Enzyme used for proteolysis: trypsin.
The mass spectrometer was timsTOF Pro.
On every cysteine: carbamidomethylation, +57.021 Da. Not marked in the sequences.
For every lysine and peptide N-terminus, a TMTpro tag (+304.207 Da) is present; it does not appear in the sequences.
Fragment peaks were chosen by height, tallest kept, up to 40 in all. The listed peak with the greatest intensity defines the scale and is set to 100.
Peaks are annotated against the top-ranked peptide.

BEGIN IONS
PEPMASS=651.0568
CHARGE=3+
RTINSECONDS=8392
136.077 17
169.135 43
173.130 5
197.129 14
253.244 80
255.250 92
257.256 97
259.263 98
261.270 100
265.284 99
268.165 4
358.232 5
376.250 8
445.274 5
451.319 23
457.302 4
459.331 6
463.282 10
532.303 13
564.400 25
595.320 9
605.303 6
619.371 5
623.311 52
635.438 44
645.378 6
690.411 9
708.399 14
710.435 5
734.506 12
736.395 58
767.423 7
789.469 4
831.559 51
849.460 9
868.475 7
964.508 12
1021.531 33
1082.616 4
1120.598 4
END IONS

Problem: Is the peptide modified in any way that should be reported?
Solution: No modification to report.

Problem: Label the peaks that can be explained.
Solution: 268.17 = internal-PVA, 376.25 = b1, 445.27 = b2-H2O, 451.32 = y1, 457.30 = y6-NH3++, 463.28 = b2, 564.40 = y2, 595.32 = a3, 605.30 = b3-H2O, 623.31 = b3, 635.44 = y3, 645.38 = precursor-NH3+++, 708.40 = a4, 734.51 = y4, 736.40 = b4, 831.56 = y5, 964.51 = b6, 1021.53 = b7, 1120.60 = b8

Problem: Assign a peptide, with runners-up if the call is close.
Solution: ASCLLDGVPVALK [99%]

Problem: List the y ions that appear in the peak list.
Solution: y1, y2, y3, y4 and y5.

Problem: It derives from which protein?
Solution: NEK6-subfamily protein kinase (Nek7, A0A9J7G443), residues 51 to 63; it is shared, with other genes numbering 1.

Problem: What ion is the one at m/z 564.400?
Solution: m/z 564.400 is y2: the last 2 residues (LK), charge 1+.

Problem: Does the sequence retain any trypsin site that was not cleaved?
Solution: It has none.